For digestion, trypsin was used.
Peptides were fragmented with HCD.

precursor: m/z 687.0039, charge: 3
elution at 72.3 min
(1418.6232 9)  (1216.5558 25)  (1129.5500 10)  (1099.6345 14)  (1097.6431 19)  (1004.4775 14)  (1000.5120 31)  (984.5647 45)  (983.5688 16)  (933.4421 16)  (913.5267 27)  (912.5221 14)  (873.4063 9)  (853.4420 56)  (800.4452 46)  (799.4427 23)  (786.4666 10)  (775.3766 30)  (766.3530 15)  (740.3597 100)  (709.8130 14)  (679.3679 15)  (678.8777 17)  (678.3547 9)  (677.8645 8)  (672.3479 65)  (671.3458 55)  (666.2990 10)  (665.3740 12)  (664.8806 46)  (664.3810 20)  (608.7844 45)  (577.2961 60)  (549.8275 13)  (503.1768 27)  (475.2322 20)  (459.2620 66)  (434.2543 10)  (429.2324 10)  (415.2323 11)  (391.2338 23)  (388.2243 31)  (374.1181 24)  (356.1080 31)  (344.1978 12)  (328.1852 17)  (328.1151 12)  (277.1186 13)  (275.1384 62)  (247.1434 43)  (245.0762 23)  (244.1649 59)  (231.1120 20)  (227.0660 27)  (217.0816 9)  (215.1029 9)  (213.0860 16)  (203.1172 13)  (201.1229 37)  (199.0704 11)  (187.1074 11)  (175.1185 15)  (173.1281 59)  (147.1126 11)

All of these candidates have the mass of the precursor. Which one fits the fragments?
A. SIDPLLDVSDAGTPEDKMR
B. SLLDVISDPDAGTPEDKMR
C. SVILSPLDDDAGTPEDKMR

Option: B; peptide: SLLDVISDPDAGTPEDKMR. The b and y ion matches total 6 for A, 14 for B and 6 for C.

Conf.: 0.99
Peak identities: a2 at 173.1281 | y11++ at 608.7844 | b2 at 201.1229 | y6 at 775.3766 | y11 at 1216.5558 | y8 at 933.4421 | y14++ at 766.3530 | y1 at 175.1185 | y13++ at 709.8130 | y9 at 1004.4775 | b4 at 429.2324 | y12++ at 666.2990 | y3 at 434.2543 | y16++ at 873.4063 | y13 at 1418.6232
Looks chimeric with: EDEFLYGEFPK [z=2] - y1 at 147.1126 | y2 at 244.1649 | b2 at 245.0762 | b3 at 374.1181 | y3 at 391.2338 | y5 at 577.2961 | y6 at 740.3597 | y7 at 853.4420 | y8 at 1000.5120 | y9 at 1129.5500